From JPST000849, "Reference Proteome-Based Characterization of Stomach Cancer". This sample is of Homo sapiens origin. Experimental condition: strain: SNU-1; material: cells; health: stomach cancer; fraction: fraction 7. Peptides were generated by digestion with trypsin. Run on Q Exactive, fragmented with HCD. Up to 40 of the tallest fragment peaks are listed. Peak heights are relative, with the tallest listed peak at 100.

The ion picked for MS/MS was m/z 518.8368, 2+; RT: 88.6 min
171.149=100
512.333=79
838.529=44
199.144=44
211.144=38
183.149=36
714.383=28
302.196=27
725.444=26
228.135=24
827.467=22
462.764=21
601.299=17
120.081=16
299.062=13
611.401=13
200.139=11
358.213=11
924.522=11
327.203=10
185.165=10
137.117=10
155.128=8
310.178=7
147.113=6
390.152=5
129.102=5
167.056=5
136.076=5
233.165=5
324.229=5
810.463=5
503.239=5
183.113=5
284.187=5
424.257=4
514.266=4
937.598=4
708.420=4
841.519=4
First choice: VVINVPIFK(+8) (confidence 99%)
PTMs: a heavy SILAC label on K9; Formula: C45[13C]6H85N9[15N]2O11; Theoretical neutral mass: 1035.6572 Da; Precursor error: +1.8 ppm; Bonds covered: 7 of 8; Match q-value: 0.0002; Source protein: Glutamate--cysteine ligase catalytic subunit (GCLC, P48506); Neutral mass: 1035.659 Da; Residues whose order the peaks leave open: P6-I7
Fragment matches: 120.081 imm. F, 137.117 y_1-H2O+, 155.128 y_1+, 171.149 a_2+, 183.149 internal-PI-CO, 199.144 b_2+, 200.139 internal-IN-CO, 211.144 internal-PI, 228.135 internal-IN, 284.187 y_2-H2O+, 302.196 y_2+, 327.203 internal-VIN, 358.213 internal-PIF, 424.257 internal-INVP, 512.333 y_4+, 611.401 y_5+, 708.420 y_6-NH3+, 725.444 y_6+, 838.529 y_7+, 937.598 y_8+